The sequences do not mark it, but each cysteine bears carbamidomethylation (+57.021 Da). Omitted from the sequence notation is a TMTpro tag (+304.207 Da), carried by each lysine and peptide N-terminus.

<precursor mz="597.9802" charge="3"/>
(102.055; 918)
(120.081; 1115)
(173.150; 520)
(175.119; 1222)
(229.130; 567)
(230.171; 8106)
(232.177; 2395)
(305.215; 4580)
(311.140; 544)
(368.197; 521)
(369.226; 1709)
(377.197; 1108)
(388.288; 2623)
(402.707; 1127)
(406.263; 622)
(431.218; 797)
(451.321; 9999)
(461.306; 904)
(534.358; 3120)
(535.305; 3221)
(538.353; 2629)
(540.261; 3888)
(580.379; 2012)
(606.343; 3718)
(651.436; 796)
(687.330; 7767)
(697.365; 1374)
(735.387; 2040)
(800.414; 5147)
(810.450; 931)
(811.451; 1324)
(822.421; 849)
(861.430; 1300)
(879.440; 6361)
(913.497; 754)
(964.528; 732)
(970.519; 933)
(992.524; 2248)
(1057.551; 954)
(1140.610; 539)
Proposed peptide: TEAESGLLFYMAR
Certainty: 0.99
Modified residues: only the fixed ones
Monoisotopic mass: 1790.9198 Da
Precursor error: -0.6 ppm
Matched intensity: 55%
Taxon: Mus musculus
Measured neutral mass: 1790.919 Da
Peak assignments: 102.055 = immonium E | 120.081 = immonium F | 175.119 = y1 | 229.130 = y2-NH3 | 305.215 = intact tag | 311.140 = int(FY) | 377.197 = y3 | 406.263 = b1 | 535.305 = b2 | 540.261 = y4 | 606.343 = b3 | 687.330 = y5 | 735.387 = b4 | 800.414 = y6 | 822.421 = b5 | 861.430 = b6-H2O | 879.440 = b6 | 913.497 = y7 | 964.528 = a7 | 970.519 = y8 | 992.524 = b7 | 1057.551 = y9

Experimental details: The sample derives from Mus musculus. The sample: material: heart. The peptides result from digestion with trypsin. The mass spectrometer used was Orbitrap Fusion Lumos, with HCD as the fragmentation method.